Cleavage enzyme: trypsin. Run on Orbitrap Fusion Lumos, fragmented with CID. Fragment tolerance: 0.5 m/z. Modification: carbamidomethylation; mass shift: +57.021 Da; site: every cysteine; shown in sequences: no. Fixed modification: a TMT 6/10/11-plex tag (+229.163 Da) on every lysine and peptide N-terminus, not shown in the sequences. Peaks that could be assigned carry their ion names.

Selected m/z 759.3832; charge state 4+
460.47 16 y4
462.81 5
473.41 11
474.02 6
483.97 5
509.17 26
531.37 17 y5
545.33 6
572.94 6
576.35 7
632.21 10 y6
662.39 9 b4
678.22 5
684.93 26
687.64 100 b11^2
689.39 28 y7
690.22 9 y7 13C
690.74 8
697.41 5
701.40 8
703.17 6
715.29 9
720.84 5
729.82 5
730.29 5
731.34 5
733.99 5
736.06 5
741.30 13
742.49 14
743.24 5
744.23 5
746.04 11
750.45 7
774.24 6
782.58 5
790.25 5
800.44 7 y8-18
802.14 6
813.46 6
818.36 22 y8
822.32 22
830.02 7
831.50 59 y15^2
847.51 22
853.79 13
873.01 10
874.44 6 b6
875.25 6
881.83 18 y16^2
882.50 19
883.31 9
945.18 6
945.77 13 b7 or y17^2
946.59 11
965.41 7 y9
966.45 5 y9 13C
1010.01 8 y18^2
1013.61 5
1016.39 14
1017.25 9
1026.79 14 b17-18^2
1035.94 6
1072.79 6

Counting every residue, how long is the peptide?
Length: 26 residues.

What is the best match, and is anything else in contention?
GFVEVLAAQQTPDSPNWFEGTADAVR
Est. probability: 99%

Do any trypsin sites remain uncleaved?
Count: 0.